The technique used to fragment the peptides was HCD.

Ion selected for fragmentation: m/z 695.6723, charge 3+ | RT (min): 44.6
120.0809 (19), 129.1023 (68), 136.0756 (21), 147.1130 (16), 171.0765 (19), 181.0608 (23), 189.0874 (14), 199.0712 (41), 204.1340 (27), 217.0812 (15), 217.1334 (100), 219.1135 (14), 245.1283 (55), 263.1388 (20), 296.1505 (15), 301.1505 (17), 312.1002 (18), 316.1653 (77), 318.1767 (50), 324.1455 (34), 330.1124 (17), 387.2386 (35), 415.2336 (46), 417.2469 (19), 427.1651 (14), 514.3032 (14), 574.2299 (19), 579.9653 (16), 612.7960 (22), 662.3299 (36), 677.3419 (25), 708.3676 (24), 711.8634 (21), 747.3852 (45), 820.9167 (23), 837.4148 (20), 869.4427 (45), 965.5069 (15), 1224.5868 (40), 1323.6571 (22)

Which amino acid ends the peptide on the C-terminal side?
Lysine (K).

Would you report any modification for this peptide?
No, none.

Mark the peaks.
ion	m/z
immonium F	120.0809
y1-18	129.1023
immonium Y	136.0756
y1	147.1130
a2	189.0874
b2-18	199.0712
y2	204.1340
b2	217.0812
PF-28 internal	217.1334
FA internal	219.1135
PF internal	245.1283
y3-17	301.1505
PFA internal	316.1653
y3	318.1767
b3-18	330.1124
PFAV internal	415.2336
y4	417.2469
b4-18	427.1651
PFAVV internal	514.3032
b5-18	574.2299
y16^3	579.9653
y11^2	612.7960
y12^2	662.3299
y6	708.3676
y13^2	711.8634
y14^2	747.3852
y15^2	820.9167
y7	837.4148
y16^2	869.4427
y8	965.5069
y11	1224.5868
y12	1323.6571

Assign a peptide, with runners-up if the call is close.
ESMPFAVVGSDKEYQVNGK
Confidence: secure